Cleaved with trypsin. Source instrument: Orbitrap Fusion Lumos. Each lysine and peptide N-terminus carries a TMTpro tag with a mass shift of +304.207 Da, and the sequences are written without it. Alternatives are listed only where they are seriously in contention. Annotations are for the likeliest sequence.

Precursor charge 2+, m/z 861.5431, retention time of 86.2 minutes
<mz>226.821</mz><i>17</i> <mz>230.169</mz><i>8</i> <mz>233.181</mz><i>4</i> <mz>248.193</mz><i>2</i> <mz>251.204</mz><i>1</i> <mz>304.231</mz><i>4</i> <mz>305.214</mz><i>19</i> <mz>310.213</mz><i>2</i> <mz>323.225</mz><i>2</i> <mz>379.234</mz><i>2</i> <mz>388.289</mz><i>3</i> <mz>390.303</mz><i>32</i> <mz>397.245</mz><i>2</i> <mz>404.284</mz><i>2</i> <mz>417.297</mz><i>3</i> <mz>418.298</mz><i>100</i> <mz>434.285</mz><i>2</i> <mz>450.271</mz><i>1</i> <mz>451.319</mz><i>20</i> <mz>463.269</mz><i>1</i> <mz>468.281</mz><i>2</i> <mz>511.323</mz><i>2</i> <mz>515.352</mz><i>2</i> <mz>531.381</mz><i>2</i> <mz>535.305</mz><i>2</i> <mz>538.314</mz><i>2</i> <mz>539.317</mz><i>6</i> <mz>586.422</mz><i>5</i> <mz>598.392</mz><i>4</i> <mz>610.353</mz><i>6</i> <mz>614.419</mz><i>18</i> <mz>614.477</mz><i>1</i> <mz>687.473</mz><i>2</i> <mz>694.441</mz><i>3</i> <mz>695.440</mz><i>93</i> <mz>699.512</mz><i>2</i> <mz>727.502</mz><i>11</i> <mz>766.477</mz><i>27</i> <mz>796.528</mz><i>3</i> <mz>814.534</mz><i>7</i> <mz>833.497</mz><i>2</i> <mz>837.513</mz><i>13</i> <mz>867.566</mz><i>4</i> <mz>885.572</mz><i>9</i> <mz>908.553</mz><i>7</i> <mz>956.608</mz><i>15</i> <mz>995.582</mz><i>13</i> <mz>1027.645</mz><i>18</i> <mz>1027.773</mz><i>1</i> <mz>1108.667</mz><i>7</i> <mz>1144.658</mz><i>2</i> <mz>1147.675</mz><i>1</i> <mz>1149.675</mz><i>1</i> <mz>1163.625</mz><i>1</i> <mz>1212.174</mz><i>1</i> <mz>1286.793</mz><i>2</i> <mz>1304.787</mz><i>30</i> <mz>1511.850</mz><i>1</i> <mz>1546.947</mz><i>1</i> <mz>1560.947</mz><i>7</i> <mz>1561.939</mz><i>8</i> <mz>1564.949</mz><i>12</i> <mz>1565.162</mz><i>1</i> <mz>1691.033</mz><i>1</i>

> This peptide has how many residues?
The peptide is 11 residues long.

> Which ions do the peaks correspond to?
451.32  y1
598.39  y2
695.44  y3
766.48  y4
837.51  y5
908.55  y6
995.58  y7
1108.67  y8
1304.79  y10
418.30  b1
515.35  b2
614.42  b3
727.50  b4
814.53  b5
885.57  b6
956.61  b7
1027.65  b8
796.53  b5-H2O
867.57  b6-H2O
390.30  a1
586.42  a3
699.51  a4
310.21  internal-PVL
397.25  internal-PVLS
468.28  internal-PVLSA
539.32  internal-PVLSAA
305.21  cleaved tag

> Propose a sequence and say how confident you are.
LPVLSAAAPFK (99%)

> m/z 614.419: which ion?
At m/z 614.419: b3, corresponding to the first 3 residues (LPV), charge 1+.

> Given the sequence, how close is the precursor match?
With a calculated m/z of 861.5441, the error comes to -1.2 ppm.

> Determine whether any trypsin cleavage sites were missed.
No, none.